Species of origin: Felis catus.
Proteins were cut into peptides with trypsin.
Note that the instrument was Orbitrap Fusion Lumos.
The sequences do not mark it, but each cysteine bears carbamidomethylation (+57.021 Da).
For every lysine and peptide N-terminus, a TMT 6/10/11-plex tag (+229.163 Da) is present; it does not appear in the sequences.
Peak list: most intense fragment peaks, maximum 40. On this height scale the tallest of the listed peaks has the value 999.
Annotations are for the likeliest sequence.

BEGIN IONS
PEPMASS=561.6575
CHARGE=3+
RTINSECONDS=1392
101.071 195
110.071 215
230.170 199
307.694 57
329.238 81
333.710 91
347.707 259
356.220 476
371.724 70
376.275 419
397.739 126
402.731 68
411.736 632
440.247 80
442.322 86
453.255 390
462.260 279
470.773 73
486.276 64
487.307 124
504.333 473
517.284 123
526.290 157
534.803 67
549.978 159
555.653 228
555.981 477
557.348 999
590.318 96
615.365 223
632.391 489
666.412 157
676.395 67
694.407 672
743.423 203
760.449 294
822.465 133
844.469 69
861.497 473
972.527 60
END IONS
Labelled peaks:
mz,ion
101.071,imm. Q
110.071,imm. H
230.170,tag ion
329.238,b1
347.707,b4++
376.275,y1
402.731,b5-H2O++
411.736,b5++
442.322,b2
453.255,b6-H2O++
462.260,b6++
486.276,y6-H2O++
487.307,y2-NH3
504.333,y2
517.284,b7-H2O++
526.290,b7++
555.653,prec-H2O+++
555.981,prec-NH3+++
557.348,b3
590.318,b8++
615.365,y3-NH3
632.391,y3
666.412,a4
676.395,b4-H2O
694.407,b4
743.423,y4-NH3
760.449,y4
822.465,b5
844.469,y5-NH3
861.497,y5
972.527,y6-NH3
Proposed sequence: VLDHQTQQQK 0.99
Mods: only the fixed ones | Molecular formula: C67[13C]8H125N19[15N]2O22 | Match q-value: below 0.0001 | Protein match: Acyl-coenzyme A oxidase (ACOX2, A0ABI7YSE2) | Position in protein: 337-346 | Protein's organism: Felis catus